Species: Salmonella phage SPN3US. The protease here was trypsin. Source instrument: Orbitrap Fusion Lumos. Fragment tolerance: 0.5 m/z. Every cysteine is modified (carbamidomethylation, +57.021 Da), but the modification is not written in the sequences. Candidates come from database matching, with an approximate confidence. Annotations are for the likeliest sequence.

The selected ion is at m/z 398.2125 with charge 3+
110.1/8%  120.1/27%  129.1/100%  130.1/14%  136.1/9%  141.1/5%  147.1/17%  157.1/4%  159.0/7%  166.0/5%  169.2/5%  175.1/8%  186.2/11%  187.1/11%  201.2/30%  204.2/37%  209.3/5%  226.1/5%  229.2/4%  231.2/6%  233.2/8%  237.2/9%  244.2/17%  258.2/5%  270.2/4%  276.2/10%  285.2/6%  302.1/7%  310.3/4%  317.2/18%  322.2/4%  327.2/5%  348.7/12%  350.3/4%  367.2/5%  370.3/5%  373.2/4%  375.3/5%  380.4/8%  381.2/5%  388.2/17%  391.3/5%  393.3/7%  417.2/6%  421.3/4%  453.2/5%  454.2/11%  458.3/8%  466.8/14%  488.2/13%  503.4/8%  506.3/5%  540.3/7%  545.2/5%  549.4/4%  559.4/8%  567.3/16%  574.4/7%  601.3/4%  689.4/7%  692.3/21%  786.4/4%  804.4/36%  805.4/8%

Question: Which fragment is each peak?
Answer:
y(1) 147.1
y(2) 204.2
y(3) 317.2
y(4) 388.2
y(5) 503.4
y(6) 574.4
y(7) 689.4
y(8) 804.4
y(9)++ 466.8
y(10)++ 540.3
b(5)++ 310.3
y(1)-H2O 129.1
y(2)-H2O 186.2
y(2)-NH3 187.1
b(5)-H2O 601.3
a(2) 233.2
Imm-F 120.1

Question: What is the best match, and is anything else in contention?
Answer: IFKDDADALGK
Match confidence: secure, 99%

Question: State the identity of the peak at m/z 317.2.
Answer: Ion y(3) is the peak at m/z 317.2: the last 3 residues (LGK), charge 1+.